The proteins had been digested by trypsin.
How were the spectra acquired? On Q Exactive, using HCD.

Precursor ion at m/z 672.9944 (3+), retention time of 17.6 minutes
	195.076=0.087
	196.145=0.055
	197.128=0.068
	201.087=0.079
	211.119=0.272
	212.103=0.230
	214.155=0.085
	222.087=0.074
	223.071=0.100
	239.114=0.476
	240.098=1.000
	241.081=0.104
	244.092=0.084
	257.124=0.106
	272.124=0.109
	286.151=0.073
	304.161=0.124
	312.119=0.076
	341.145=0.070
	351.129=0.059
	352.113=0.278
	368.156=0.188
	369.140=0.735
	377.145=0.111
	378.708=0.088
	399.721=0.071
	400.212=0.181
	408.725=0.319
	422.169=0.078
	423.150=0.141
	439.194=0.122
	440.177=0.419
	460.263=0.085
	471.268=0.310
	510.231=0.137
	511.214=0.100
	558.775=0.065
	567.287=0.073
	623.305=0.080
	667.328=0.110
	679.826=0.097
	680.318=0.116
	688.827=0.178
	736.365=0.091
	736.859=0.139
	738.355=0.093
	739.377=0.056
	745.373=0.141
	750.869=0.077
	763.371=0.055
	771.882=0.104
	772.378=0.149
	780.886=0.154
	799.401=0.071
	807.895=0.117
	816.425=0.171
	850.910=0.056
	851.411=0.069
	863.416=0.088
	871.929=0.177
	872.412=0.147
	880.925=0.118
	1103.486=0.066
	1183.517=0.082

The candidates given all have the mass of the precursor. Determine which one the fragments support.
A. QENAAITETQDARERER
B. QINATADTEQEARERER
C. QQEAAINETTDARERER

QQEAAINETTDARERER, listed as C. For the b and y ions, the match counts are 3 for A, 3 for B and 9 for C.

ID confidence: 99%
Matched peaks: 240.10 [b2-NH3] | 369.14 [b3-NH3] | 239.11 [b2-H2O] | 440.18 [b4-NH3] | 408.73 [y6^2] | 368.16 [b3-H2O] | 400.21 [y6-NH3^2] | 688.83 [y11^2] | 871.93 [y15-H2O^2] | 780.89 [y13^2] | 772.38 [y13-NH3^2] | 872.41 [y15-NH3^2] | 745.37 [y12^2] | 736.86 [y12-NH3^2] | 510.23 [b5-H2O] | 304.16 [y2] | 439.19 [b4-H2O] | 880.93 [y15^2] | 807.90 [y14-NH3^2] | 680.32 [y11-NH3^2] | 667.33 [parent-NH3^3] | 272.12 [int. EAA] | 257.12 [b2] | 771.88 [y13-H2O^2] | 511.21 [b5-NH3] | 679.83 [y11-H2O^2] | 736.37 [y12-H2O^2] | 460.26 [y3] | 244.09 [int. NE] | 1183.52 [b11-H2O] | 623.31 [b6-H2O] | 201.09 [int. EA] | 286.15 [y2-H2O] | 567.29 [y9^2] | 399.72 [y6-H2O^2] | 558.78 [y9-NH3^2]